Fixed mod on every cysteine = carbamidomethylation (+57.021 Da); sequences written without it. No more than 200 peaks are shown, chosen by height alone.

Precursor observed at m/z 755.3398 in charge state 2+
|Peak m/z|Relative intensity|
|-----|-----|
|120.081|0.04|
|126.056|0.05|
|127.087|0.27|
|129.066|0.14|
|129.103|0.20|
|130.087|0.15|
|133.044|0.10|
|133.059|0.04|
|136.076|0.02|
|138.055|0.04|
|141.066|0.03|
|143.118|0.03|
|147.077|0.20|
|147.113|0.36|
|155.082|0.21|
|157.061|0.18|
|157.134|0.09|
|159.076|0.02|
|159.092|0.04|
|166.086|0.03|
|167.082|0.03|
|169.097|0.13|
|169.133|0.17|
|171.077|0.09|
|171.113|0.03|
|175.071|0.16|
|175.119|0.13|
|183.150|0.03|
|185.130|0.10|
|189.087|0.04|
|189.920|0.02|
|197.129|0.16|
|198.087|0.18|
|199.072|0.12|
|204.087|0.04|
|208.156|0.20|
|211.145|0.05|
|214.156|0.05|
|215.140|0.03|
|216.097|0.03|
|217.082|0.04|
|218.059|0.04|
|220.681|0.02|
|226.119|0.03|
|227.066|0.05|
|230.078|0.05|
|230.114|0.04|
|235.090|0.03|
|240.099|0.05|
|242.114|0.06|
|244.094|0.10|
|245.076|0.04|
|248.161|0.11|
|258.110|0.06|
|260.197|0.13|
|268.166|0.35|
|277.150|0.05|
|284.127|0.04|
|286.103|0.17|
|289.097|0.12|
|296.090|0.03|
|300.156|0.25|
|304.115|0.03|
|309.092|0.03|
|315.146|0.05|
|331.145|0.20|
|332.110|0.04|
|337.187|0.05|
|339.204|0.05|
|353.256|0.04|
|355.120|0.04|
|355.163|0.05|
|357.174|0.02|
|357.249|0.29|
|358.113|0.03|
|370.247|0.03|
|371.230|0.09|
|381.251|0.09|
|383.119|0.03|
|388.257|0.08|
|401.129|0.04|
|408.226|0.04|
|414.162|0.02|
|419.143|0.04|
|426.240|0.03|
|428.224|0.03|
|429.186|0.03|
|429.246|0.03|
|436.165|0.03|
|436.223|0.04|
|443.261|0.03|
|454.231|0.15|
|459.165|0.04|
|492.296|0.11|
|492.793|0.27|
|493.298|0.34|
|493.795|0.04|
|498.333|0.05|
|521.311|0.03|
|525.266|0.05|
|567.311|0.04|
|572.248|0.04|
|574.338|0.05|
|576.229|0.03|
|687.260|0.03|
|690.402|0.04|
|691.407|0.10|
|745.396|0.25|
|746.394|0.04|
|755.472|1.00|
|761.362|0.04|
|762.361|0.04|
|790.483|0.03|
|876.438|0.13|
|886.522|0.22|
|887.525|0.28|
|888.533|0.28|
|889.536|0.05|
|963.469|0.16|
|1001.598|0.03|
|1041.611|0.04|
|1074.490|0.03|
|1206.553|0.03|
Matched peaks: {"147.113": "y1 +K", "260.197": "y2 +I", "388.257": "y3 +Q", "574.338": "y4 +W", "745.396": "y6 +GN", "876.438": "y7 +M", "963.469": "y8 +S", "1206.553": "y10 +DQ", "175.071": "b2 +SS", "304.115": "b3 +E", "419.143": "b4 +D", "129.103": "y1-H2O", "130.087": "y1-NH3", "370.247": "y3-H2O", "371.230": "y3-NH3", "1074.490": "y9-NH3", "157.061": "b2-H2O", "286.103": "b3-H2O", "401.129": "b4-H2O", "147.077": "a2", "332.110": "SED internal", "429.186": "NWQ internal", "159.092": "imm W", "746.394": "y6 M+1"}
Potential peptides:
1) SSEDQSMGNWQIK - near certain, 99%
Modified residues: none
Elemental formula: C62H96N18O24S
Mass error: +5.6 ppm
Matched intensity: 23%
Cleavages seen: 10 of 12
Organism: Felis catus
Observed mass: 1508.665 Da
Order not shown by the fragments: G8-N9

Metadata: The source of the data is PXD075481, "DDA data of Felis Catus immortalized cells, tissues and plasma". The material is from Felis catus. The peptides result from digestion with trypsin. Measured on Q Exactive HF (HCD).